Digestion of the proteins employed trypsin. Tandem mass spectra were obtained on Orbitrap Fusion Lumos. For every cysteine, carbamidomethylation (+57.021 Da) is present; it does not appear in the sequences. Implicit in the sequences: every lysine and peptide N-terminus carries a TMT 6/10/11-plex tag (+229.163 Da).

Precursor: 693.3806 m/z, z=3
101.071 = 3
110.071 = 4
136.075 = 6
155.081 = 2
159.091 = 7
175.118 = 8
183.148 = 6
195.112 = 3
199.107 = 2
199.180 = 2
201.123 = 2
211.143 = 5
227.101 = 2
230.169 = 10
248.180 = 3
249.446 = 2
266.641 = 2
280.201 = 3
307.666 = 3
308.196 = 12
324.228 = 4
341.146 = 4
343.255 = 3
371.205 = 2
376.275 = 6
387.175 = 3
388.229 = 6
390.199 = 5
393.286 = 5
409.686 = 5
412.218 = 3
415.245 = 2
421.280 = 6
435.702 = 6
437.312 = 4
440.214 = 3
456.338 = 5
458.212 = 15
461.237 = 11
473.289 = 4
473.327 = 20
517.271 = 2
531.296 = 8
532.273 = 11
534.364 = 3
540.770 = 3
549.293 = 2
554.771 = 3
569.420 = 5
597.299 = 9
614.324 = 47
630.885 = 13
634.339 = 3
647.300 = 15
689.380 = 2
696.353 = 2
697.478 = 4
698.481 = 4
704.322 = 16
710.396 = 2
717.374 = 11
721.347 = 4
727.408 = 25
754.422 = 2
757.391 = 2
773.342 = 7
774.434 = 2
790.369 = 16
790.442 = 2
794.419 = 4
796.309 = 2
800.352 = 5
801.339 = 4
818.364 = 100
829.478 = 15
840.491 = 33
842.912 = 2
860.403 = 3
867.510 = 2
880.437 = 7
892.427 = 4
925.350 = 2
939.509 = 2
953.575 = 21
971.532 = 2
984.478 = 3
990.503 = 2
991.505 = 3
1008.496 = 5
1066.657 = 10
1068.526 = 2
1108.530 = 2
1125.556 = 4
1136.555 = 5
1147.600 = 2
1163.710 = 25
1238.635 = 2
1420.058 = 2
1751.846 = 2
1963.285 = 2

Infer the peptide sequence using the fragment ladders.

The precursor ion (m/z 693.3806, charge 3+) has a neutral mass of 2077.120 Da.

Start at 19.018 (water plus a proton) and follow the y series from the C-terminus:
y1 175.118: +156.100 = R
y3 388.229: +213.111 = perhaps G + R, or N + V (order unknown)
y4 517.271: +129.042 = E
y5 614.324: +97.053 = P
y6 727.408: +113.084 = L/I
y7 840.491: +113.083 = L/I
y8 953.575: +113.084 = L/I
y9 1066.657: +113.082 = L/I
y10 1163.710: +97.053 = P
End of the y ladder to MH+: 914.42 = an unresolved gap

b ions, from the N-terminus, starting at a proton (1.007):
b1 390.199: +389.192 = C(+57.02) with the terminal +229.16
b2 461.237: +71.038 = A
b3 532.273: +71.036 = A
b4 647.300: +115.027 = D
b5 704.322: +57.022 = G
b6 818.364: +114.042 = N
b? 1125.556: +307.192 = an unresolved gap
b? 1238.635: +113.079 = L/I

Given the precursor mass, the b ion at 818.364 and the y ion at 1163.710 break bonds that are 97.06 apart: P

Reading, N- to C-terminus: CAADGNPPLLLLPE[213.111]R (unresolved stretches are given as masses). Each L may be isoleucine.

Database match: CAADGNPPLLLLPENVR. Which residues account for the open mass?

- NV: calculated 213.111, observed 213.111
Calculated mass 2077.119 Da; observed 2077.120 Da.

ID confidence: high, 99%
Labelled peaks:
| m/z | ion |
|---|---|
| 175.118 | y1 |
| 388.229 | y3 |
| 517.271 | y4 |
| 614.324 | y5 |
| 307.666 | y5²⁺ |
| 727.408 | y6 |
| 840.491 | y7 |
| 953.575 | y8 |
| 1066.657 | y9 |
| 1163.710 | y10 |
| 630.885 | y11²⁺ |
| 390.199 | b1 |
| 461.237 | b2 |
| 532.273 | b3 |
| 647.300 | b4 |
| 704.322 | b5 |
| 818.364 | b6 |
| 1125.556 | b9 |
| 1238.635 | b10 |
| 371.205 | y3-NH3 |
| 597.299 | y5-NH3 |
| 800.352 | b6-H2O |
| 801.339 | b6-NH3 |
| 1108.530 | b9-NH3 |
| 790.369 | a6 |
| 183.148 | internal PL-CO |
| 195.112 | internal PP |
| 199.107 | internal PE-CO |
| 211.143 | internal PL |
| 227.101 | internal PE |
| 308.196 | internal PPL |
| 324.228 | internal PLL |
| 341.146 | internal PEN |
| 421.280 | internal PPLL |
| 437.312 | internal PLLL |
| 440.214 | internal PENV |
| 534.364 | internal PPLLL |
| 230.169 | intact tag |